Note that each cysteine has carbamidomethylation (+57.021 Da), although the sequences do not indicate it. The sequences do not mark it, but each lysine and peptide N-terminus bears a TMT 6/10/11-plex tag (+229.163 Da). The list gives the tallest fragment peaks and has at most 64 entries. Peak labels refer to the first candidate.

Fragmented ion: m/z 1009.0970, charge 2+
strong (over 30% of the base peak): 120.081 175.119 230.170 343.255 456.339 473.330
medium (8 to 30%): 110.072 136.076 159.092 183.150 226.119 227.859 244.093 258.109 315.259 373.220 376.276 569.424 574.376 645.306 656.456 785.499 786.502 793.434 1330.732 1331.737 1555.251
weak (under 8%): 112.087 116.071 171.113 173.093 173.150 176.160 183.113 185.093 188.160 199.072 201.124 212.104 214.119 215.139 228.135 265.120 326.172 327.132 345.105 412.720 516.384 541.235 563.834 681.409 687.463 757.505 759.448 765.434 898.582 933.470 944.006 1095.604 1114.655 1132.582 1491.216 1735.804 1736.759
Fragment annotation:
- whole tag, 230.170
- a(1)+, 315.259
- b(1)+, 343.255
- y(1)+, 376.276
- b(2)+, 456.339
- y(2)+, 473.330
- b(3)+, 569.424
- y(3)+, 574.376
- b(4)+, 656.456
- y(4)+, 687.463
- a(5)+, 757.505
- b(5)+, 785.499
- b(6)+, 898.582
- b(8)+, 1114.655
- b(10)+, 1330.732
- b(10)+ 13C, 1331.737
Best match: ILLSELTDTDLTPK - high, 99%
Modified residues: only the fixed ones; Chemical formula: C85[13C]8H159N17[15N]2O29; Precursor mass error: +1.7 ppm; Share of listed intensity explained: 46%; Bonds covered: 11 of 13; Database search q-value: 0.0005; Protein: RE39339p (Pdpr, Q8MQN6); Taxon: Drosophila melanogaster

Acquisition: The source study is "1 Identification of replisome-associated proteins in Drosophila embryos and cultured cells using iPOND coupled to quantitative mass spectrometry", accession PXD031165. Sample organism: Drosophila melanogaster. Sample details: extract: iPOND streptavidin pull-down of EdU-labelled nascent chromatin; multiplexed conditions: EdU pulse and thymidine chase replicates. Protein digestion was performed with trypsin. Fragmentation by HCD.